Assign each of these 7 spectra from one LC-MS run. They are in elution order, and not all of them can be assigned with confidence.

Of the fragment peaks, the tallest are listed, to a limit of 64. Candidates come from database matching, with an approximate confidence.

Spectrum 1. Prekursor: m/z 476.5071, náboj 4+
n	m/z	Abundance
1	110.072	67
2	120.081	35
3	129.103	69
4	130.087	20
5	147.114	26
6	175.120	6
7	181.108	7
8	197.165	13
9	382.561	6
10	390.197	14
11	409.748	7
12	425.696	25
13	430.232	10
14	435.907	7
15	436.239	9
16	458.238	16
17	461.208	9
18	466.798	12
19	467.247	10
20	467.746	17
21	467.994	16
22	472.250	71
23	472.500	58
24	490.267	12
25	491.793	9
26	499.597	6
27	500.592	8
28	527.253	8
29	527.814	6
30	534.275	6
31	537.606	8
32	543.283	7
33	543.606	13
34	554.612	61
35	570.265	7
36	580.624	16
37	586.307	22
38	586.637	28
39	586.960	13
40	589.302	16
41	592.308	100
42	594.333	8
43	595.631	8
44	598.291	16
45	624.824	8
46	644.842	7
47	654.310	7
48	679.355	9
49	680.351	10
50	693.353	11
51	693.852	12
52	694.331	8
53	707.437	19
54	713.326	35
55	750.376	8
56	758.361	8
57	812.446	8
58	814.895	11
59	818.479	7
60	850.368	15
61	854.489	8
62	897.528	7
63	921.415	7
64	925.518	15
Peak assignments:
- y1 +K, 147.114
- y3 +NE, 390.197
- y4 +H, 527.253
- y5 +A, 598.291
- y6 +D, 713.326
- y7 +H, 850.368
- y7²⁺, 425.696
- y8 +A, 921.415
- y8²⁺, 461.208
- y10²⁺ +AF, 570.265
- y12²⁺ +PA, 654.310
- y15³⁺ +TRP, 554.612
- y16³⁺ +L, 592.308
- b9²⁺, 491.793
- b12³⁺ +AHD, 435.907
- b15³⁺ +AHN, 543.283
- b16³⁺ +E, 586.307
- y1-H2O, 129.103
- y1-NH3, 130.087
- y13-NH3²⁺, 694.331
- b8-NH3, 818.479
- b8-NH3²⁺, 409.748
- b12-NH3²⁺, 644.842
- b13-NH3²⁺, 680.351
- precursor-NH3⁴⁺, 472.250
- PAAFA internal, 458.238
- imm. H, 110.072
- imm. F, 120.081
- b12³⁺+i, 436.239
- precursor-NH3⁴⁺+i, 472.500
- b16³⁺+i, 586.637
Sequence: KLTRPPAAFAHDAHNEK
Assignment confidence: confident
Could also be: none found
Share of listed intensity explained: 70%
From protein: Cytochrome C (C3Y92_01885, A0A4P6HLV9)
Order not shown by the fragments: T3-P5, P6-A7, A8-F9

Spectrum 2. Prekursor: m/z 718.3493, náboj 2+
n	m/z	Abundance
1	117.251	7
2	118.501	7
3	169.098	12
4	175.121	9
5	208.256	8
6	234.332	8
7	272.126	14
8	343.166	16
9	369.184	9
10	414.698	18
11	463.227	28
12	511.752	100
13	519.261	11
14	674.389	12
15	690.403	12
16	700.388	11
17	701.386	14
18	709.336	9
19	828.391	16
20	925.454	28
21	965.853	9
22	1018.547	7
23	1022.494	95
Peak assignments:
- y1 +R, 175.121
- y5, 519.261
- y8 +PPD, 828.391
- y8²⁺, 414.698
- y9 +P, 925.454
- y9²⁺, 463.227
- y10 +P, 1022.494
- y10²⁺, 511.752
- b4, 343.166
- precursor-H2O²⁺, 709.336
- AP internal, 169.098
- AAE internal, 272.126
Sequence: AAAEAPPPPDAESGR
Assignment confidence: fairly confident
Could also be: none found
Share of listed intensity explained: 77%
From protein: Anti-anti-sigma factor (C3Y92_01655, A0A4P6HI31)
Order not shown by the fragments: A1-E4, P8-D10, A11-G14

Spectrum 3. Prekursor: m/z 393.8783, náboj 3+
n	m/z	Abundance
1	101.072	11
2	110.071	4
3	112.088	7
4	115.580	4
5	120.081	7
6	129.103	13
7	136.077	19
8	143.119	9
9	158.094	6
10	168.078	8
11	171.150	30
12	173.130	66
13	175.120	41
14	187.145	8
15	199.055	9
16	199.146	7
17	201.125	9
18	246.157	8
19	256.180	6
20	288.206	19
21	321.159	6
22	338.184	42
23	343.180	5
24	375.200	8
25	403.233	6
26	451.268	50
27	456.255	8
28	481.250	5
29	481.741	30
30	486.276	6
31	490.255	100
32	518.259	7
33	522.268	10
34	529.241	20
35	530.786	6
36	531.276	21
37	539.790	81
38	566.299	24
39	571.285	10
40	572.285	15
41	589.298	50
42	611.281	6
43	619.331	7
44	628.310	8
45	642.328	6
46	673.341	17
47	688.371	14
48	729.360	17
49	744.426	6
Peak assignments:
- y1 +R, 175.120
- y2 +Y, 338.184
- y3 +L, 451.268
- y4 +D, 566.299
- y7²⁺ +REQ, 490.255
- y8²⁺ +V, 539.790
- b2 +TV, 201.125
- b4 +RE, 486.276
- b6 +QD, 729.360
- y1-NH3, 158.094
- y2-NH3, 321.159
- y7-H2O²⁺, 481.250
- y7-NH3²⁺, 481.741
- y8-H2O²⁺, 530.786
- y8-NH3²⁺, 531.276
- a2, 173.130
- VR internal, 256.180
- REQD internal, 529.241
- imm. Q, 101.072
- imm. R-NH3, 112.088
- imm. Y, 136.077
Sequence: TVREQDLYR
Assignment confidence: confident
Could also be: none found
Share of listed intensity explained: 65%
From protein: Response regulator (C3Y92_05205, A0A4P6HHR8)
Order not shown by the fragments: R3-E4

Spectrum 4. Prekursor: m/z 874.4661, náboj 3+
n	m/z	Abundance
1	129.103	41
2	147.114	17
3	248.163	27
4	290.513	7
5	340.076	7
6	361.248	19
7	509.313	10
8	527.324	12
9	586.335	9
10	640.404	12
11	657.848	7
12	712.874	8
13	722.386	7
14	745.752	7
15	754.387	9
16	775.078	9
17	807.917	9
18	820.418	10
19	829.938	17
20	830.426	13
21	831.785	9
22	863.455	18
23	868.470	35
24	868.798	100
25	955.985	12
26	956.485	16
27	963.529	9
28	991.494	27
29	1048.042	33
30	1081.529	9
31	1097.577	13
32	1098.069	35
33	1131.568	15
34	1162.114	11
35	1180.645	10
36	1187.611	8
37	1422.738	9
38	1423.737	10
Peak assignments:
- y1 +K, 147.114
- y2 +T, 248.163
- y3 +L, 361.248
- y11, 1180.645
- y13 +NQ, 1422.738
- y15²⁺ +HV, 829.938
- y17²⁺ +HD, 955.985
- y18²⁺ +A, 991.494
- y19²⁺ +I, 1048.042
- y20²⁺ +V, 1097.577
- b5, 527.324
- b6 +I, 640.404
- b9 +AHD, 963.529
- b22²⁺, 1187.611
- y1-H2O, 129.103
- y8-NH3, 863.455
- b5-H2O, 509.313
- b13-NH3²⁺, 712.874
- precursor-H2O³⁺, 868.470
- precursor-NH3³⁺, 868.798
- y17²⁺+i, 956.485
- y20²⁺+i, 1098.069
- y13+i, 1423.737
Sequence: EGLKVIAHDHVNQGDKDFSAVLTK
Assignment confidence: fairly confident
Could also be: none found
Share of listed intensity explained: 78%
From protein: Branched-chain amino acid ABC transporter substrate-binding protein (C3Y92_19645, A0A4P6HPU2)
Order not shown by the fragments: E1-K4, H8-D9, H10-V11, N12-Q13, G14-V21

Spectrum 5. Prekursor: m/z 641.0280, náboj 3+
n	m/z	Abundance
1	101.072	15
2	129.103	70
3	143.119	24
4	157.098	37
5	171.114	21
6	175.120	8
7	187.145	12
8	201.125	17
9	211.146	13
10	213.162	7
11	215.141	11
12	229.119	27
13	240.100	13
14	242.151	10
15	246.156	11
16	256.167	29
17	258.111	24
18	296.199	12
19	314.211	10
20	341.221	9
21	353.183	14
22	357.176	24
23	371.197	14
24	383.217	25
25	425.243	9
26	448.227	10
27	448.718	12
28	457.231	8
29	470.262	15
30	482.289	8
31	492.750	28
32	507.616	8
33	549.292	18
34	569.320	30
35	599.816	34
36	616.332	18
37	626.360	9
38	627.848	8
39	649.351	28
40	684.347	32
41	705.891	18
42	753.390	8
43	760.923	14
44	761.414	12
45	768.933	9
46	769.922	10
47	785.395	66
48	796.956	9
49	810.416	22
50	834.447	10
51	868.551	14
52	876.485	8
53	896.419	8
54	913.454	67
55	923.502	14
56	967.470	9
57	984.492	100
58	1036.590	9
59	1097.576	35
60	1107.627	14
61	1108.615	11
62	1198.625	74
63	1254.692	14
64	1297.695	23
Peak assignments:
- y6, 616.332
- y7 +H, 753.390
- y8 +G, 810.416
- y9 +L, 923.502
- y10 +L, 1036.590
- y11 +A, 1107.627
- y12 +F, 1254.692
- y12²⁺, 627.848
- y16²⁺, 796.956
- b2 +VA, 171.114
- y1-H2O, 129.103
- a2, 143.119
Sequence: VASAGPALFALLGHPSDAVK
Assignment confidence: fairly confident
Could also be: none found
Share of listed intensity explained: 18%
From protein: PBS lyase (C3Y92_05185, A0A4P6HI03)
Order not shown by the fragments: V1-A2, S3-A4, G5-L8, P15-K20
Likely co-fragmented peptide: GVVEQLVTLAQTDSVHAR (3+, m/z 641.69): b2 157.098, y1 175.120, y2 246.156, b3 256.167, y3 383.217, y4 482.289, y5 569.320, b6 626.360, y6 684.347, y7 785.395, y8 913.454, y9 984.492, y10 1097.576, y11 1198.625, y12 1297.695

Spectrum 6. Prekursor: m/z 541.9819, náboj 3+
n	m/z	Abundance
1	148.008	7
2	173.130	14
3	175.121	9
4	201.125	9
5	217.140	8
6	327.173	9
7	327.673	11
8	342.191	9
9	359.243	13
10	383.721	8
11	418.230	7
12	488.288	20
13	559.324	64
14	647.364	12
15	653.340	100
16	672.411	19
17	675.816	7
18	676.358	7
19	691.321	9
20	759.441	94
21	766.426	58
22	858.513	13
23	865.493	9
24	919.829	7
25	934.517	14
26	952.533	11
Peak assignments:
- y1 +R, 175.121
- y3 +AL, 359.243
- y4 +E, 488.288
- y5 +A, 559.324
- y6 +L, 672.411
- y7 +S, 759.441
- y8 +V, 858.513
- b3 +RNA, 342.191
- b6 +PVD, 653.340
- b6²⁺, 327.173
- b7 +L, 766.426
- b7²⁺, 383.721
- b8 +V, 865.493
- b9 +S, 952.533
- b9-H2O, 934.517
- SL-CO internal, 173.130
- SL internal, 201.125
Sequence: RNAPVDLVSLAEALR
Assignment confidence: confident
Could also be: none found
Share of listed intensity explained: 86%
From protein: Replicative DNA helicase (C3Y92_12510, A0A4V0YQZ3)
Order not shown by the fragments: R1-A3, P4-D6, A13-L14

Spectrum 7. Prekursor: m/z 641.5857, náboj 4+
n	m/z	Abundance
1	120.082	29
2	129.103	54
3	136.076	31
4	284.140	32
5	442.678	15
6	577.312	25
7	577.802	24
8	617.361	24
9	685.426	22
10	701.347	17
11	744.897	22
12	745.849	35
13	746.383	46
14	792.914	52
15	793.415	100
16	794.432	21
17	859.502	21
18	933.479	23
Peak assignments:
- y5, 617.361
- y7 +LE, 859.502
- b12²⁺, 745.849
- b8-H2O, 933.479
- imm. F, 120.082
- imm. Y, 136.076
Sequence: NKTIIEDHFDYNLTLEDLLTR
Assignment confidence: tentative
Could also be: none found

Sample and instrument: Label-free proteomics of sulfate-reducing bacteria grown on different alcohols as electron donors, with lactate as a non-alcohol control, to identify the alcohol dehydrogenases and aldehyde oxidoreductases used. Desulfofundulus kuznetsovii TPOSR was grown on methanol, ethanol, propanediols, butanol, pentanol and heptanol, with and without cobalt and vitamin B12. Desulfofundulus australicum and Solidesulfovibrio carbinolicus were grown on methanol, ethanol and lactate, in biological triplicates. The sample: material: cells; genotype: wild type; treatment: electron donor: ethanol; dose: 20 mM; medium: sulfate basal medium with cobalt and vitamin B12; time: mid-exponential phase. The protease used was trypsin. Measured on Orbitrap Exploris 480 (HCD).